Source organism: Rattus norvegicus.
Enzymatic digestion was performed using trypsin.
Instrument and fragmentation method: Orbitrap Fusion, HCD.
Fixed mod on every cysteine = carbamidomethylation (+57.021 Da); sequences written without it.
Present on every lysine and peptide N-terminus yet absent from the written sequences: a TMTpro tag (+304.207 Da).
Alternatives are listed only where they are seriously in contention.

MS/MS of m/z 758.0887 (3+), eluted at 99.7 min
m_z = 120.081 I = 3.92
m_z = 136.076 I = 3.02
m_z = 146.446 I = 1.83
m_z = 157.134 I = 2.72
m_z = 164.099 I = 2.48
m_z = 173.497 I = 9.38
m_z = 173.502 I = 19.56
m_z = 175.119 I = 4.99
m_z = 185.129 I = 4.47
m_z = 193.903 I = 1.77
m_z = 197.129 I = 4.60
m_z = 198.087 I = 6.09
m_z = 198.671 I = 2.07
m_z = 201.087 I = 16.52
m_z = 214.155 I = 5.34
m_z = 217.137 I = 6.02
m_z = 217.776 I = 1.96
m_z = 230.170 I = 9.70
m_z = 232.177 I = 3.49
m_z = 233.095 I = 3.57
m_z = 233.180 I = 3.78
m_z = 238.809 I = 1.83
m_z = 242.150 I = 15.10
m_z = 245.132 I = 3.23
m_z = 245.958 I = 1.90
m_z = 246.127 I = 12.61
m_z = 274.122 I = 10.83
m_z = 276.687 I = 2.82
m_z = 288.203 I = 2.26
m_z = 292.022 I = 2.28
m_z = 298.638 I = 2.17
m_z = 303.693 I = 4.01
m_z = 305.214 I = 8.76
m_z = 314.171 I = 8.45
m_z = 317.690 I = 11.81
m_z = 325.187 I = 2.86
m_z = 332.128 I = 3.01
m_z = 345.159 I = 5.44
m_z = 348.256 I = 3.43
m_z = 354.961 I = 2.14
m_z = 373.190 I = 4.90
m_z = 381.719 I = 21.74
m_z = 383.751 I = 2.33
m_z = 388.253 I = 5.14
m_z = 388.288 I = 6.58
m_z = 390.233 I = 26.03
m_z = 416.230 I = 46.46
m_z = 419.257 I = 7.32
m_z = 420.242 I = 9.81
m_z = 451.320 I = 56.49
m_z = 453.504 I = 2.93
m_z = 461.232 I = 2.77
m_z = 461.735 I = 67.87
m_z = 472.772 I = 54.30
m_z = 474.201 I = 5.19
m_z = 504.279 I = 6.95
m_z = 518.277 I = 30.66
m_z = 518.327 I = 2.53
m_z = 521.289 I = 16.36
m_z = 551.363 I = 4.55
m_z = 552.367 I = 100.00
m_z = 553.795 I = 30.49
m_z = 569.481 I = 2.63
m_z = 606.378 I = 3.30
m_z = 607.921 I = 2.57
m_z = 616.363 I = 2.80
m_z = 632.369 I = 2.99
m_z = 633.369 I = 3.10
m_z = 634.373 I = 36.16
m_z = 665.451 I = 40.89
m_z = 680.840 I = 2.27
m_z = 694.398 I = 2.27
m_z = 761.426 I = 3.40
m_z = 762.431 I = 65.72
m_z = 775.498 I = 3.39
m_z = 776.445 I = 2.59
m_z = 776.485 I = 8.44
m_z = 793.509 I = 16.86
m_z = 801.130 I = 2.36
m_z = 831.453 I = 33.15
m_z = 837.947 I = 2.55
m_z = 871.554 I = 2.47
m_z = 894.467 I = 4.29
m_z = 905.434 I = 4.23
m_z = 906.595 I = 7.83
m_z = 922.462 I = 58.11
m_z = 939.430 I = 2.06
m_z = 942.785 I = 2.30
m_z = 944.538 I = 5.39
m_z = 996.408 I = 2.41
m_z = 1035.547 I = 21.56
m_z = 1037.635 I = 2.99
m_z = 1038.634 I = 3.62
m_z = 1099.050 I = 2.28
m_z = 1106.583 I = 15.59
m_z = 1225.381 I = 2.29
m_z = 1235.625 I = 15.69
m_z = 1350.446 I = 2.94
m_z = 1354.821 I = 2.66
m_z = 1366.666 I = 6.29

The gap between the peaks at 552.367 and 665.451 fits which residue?
Measured gap 113.084 versus residue mass 113.084: a match to leucine or isoleucine (L/I).

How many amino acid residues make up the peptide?
14 amino acid residues.

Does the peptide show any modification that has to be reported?
No, none to report.

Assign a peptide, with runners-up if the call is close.
DTLQCIAEMLQITK
Match probability: 99%

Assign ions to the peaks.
{"y1": 451.320, "y2": 552.367, "y2++": 276.687, "y3": 665.451, "y4": 793.509, "y5": 906.595, "y6": 1037.635, "b1": 420.242, "b2": 521.289, "b3": 634.373, "b4": 762.431, "b5": 922.462, "b6": 1035.547, "b7": 1106.583, "b8": 1235.625, "b9": 1366.666, "y4-H2O": 775.498, "y4-NH3": 776.485, "y4-H2O++": 388.253, "b3-H2O": 616.363, "b5-NH3": 905.434, "a3": 606.378, "a5": 894.467, "int IA-CO": 157.134, "int IA": 185.129, "int AE": 201.087, "int LQ-CO": 214.155, "int ML-CO": 217.137, "int LQ": 242.150, "int ML": 245.132, "int CI-CO": 246.127, "int CI": 274.122, "int IAE": 314.171, "int AEM": 332.128, "int CIA": 345.159, "int MLQ": 373.190, "int CIAE": 474.201, "tag ion": 305.214, "y6 13C": 1038.634}

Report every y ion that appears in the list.
y1, y2, y3, y4, y5 and y6.

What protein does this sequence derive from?
Inositol polyphosphate-5-phosphatase F (Inpp5f, A0A8I5ZLP4), residues 730 to 743 (other genes whose proteins hold it: 1).

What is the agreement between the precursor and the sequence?
Since the calculated m/z is 758.0894, the error works out to -0.9 ppm.

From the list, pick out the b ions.
b1, b2, b3, b4, b5, b6, b7, b8 and b9.